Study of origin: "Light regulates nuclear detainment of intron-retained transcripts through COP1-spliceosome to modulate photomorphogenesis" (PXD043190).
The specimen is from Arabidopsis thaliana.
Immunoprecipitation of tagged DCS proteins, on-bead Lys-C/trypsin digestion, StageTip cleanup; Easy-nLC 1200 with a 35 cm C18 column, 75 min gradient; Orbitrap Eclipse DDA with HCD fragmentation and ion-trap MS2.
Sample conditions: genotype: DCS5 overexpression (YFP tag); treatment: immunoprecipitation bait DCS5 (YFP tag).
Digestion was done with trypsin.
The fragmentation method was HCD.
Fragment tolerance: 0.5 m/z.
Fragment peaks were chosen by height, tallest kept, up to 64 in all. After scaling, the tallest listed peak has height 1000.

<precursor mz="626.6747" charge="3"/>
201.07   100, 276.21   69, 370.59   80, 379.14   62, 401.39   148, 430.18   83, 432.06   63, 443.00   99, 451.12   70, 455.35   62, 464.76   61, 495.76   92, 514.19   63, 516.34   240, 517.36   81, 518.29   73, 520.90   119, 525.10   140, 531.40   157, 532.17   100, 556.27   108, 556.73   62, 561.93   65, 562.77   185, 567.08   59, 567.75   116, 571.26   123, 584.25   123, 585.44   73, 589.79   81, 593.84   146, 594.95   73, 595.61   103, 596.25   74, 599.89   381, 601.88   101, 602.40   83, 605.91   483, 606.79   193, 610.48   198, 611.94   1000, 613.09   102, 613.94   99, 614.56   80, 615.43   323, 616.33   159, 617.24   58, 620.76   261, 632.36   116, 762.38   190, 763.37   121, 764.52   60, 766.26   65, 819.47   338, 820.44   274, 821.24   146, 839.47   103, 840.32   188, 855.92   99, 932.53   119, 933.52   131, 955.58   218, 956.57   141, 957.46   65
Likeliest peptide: AEFGGSVFKPLIGEALSR (prob. 40%)
Labelled peaks: 620.76 = precursor-H2O+++; 955.58 = y_9; 956.57 = y_9 iso1; 567.75 = b_11++; 632.36 = y_6; 839.47 = y_16++; 201.07 = b_2; 766.26 = y_15++